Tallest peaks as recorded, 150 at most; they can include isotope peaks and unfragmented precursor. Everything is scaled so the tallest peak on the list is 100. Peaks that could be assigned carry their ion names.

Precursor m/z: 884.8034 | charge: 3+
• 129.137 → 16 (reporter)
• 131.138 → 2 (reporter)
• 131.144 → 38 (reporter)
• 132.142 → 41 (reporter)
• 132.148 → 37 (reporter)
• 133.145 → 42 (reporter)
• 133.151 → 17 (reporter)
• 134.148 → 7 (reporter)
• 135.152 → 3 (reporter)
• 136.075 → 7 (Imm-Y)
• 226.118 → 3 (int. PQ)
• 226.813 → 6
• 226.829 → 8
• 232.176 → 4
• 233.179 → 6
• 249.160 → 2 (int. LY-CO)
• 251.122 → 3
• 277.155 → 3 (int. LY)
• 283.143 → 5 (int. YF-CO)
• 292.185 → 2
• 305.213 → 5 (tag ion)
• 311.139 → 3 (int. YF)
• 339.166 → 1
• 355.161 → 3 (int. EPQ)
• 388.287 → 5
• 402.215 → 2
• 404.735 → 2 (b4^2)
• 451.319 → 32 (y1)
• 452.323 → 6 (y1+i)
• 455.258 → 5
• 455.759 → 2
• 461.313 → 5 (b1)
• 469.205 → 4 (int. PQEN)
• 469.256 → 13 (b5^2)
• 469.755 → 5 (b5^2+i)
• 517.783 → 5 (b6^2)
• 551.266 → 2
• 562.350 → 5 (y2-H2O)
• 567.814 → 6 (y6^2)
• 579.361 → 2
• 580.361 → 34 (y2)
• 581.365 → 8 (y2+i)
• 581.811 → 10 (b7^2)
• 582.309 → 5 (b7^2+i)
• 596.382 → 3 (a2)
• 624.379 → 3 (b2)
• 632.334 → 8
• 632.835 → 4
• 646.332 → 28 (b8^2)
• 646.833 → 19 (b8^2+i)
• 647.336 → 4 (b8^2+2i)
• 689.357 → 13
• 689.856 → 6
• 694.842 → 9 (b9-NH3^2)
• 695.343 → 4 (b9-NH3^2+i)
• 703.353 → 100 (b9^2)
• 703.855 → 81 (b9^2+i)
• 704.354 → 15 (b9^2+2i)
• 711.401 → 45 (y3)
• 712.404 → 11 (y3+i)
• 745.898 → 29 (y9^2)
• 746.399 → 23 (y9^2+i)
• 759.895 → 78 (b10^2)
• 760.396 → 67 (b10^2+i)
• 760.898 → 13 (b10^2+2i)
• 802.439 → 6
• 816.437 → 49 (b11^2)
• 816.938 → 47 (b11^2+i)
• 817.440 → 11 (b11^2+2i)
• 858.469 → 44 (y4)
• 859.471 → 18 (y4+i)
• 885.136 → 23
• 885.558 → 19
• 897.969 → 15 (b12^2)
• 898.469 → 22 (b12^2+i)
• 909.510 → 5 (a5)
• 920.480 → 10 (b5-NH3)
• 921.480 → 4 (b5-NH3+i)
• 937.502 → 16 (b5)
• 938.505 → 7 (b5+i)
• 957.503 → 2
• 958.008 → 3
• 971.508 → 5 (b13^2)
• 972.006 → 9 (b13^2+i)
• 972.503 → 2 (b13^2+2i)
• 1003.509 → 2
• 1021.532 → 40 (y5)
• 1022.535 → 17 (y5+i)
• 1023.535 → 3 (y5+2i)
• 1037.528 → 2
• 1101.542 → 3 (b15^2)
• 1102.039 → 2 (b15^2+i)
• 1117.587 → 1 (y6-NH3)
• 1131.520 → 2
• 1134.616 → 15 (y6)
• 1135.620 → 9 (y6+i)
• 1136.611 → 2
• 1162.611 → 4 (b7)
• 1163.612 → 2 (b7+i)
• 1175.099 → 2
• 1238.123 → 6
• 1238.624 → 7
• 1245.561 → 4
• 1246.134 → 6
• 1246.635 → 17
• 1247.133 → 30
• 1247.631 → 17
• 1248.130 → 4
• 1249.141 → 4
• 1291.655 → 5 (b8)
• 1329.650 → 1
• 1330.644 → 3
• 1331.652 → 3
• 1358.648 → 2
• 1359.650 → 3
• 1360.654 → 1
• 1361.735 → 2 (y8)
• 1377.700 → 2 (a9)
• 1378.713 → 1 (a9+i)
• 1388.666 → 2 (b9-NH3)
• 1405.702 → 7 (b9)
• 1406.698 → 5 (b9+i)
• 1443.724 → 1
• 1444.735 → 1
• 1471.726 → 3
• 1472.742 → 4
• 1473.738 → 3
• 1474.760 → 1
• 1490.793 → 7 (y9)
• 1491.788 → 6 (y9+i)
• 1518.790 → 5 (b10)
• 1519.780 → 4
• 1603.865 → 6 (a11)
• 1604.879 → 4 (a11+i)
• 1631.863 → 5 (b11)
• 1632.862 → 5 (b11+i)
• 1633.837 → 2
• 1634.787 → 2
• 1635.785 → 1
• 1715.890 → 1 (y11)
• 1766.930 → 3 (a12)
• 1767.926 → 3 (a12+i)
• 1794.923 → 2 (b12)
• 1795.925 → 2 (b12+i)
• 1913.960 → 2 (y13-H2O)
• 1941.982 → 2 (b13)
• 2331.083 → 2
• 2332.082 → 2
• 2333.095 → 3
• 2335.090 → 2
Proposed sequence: [TMTpro]-RYPSEPQENLLYFMEK[TMTpro], probability 0.99
Elemental formula: C109[13C]14H188N24[15N]4O34S
Monoisotopic mass: 2651.3915 Da
Share of listed intensity explained: 83%
Backbone bonds with an ion: 14 of 15
Observed mass: 2651.388 Da
Order not fixed by the main ion series: P3-S4

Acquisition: Digested with trypsin. Recorded on Orbitrap Fusion Lumos.